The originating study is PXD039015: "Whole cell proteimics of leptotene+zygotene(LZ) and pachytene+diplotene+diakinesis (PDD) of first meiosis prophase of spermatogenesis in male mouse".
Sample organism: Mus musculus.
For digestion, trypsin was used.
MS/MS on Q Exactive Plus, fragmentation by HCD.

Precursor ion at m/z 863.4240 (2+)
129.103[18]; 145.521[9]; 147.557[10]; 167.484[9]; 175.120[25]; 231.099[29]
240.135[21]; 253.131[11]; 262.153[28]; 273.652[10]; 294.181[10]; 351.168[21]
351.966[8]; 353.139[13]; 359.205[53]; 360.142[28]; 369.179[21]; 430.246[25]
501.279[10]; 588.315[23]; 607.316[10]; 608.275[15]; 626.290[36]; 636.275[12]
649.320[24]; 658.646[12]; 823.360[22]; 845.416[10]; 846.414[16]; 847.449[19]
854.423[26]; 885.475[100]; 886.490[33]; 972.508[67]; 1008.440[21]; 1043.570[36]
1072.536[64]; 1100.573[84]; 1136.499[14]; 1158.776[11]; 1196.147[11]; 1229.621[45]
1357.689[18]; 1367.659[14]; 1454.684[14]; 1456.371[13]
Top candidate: [Gln->pyro-Glu]-QKEGAEGASPSLSAAPSR
Certainty: 0.99
Modified residues: cyclisation to pyroglutamate on the N-terminus; Theoretical neutral mass: 1724.8329 Da; Share of listed intensity explained: 63%; Measured neutral mass: 1724.833 Da
Explained peaks: y9 885.475, y12 1100.573, y10 972.508, y3 359.205, y13 1229.621, b6 626.290, y11 1043.570, y2 262.153, parent-H2O(2+) 854.423, y4 430.246, y1 175.120, y6 588.315, b9-H2O 823.360, b3-H2O 351.168, b11-NH3 1008.440, b2 240.135, b3 369.179, y15 1357.689, b6-H2O 608.275, b15 1367.659, y5 501.279